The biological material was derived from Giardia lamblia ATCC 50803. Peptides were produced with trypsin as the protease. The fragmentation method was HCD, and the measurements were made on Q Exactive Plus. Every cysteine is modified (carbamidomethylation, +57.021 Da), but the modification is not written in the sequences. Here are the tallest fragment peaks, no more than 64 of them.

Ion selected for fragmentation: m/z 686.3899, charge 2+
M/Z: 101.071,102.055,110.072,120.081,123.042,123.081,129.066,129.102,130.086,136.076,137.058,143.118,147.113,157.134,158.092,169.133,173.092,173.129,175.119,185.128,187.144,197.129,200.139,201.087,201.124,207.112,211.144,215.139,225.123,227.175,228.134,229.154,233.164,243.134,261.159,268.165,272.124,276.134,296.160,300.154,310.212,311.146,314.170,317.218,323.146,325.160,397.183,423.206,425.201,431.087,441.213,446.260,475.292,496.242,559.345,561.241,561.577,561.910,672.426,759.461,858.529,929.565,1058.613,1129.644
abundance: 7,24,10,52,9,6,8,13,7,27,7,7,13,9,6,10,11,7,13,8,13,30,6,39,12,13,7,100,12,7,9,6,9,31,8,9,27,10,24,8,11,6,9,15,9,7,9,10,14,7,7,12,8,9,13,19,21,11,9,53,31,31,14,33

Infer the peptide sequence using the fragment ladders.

The 2+ precursor ion, m/z 686.3899, has neutral mass 1370.765 Da.

For the y series, read from the C-terminus and start from water plus a proton (19.018):
y1 147.113: +128.095 = K
y3 317.218: +170.105 = possibly A + V, or G + L/I (order not shown)
y4 446.260: +129.042 = E
y5 559.345: +113.085 = L/I
y6 672.426: +113.081 = L/I
y7 759.461: +87.035 = S
y8 858.529: +99.068 = V
y9 929.565: +71.036 = A
y10 1058.613: +129.048 = E
y11 1129.644: +71.031 = A
Beyond the last y ion, up to the whole peptide (MH+): 242.13 = possibly E + L/I, or K + N (order not shown)

b ions: N-terminus first, starting mass one proton (1.007):
b2 243.134: +242.127 = possibly E + L/I, or K + N (order not shown)
b3 314.170: +71.036 = A

Sequence with mass gaps: <gap 242.127>AEAVSLLE<gap 170.105>K. Read L as L or I.

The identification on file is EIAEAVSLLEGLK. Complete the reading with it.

242.127 = EI (calculated 242.127)
170.105 = GL (calculated 170.106)
The peptide's calculated mass is 1370.766 Da.

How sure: 99%
Assigned peaks:
a1 102.055
y1-H2O 129.102
y1-NH3 130.086
y1 147.113
internal IA-CO 157.134
internal AE-CO 173.092
internal SL-CO 173.129
internal IA 185.128
internal AE 201.087
internal SL 201.124
a2 215.139
b2-H2O 225.123
internal LL 227.175
b2 243.134
internal AEA 272.124
b3-H2O 296.160
internal EAV 300.154
b3 314.170
y3 317.218
b4-H2O 425.201
y4 446.260
b5-H2O 496.242
y5 559.345
y6 672.426
y7 759.461
y8 858.529
y9 929.565
y10 1058.613
y11 1129.644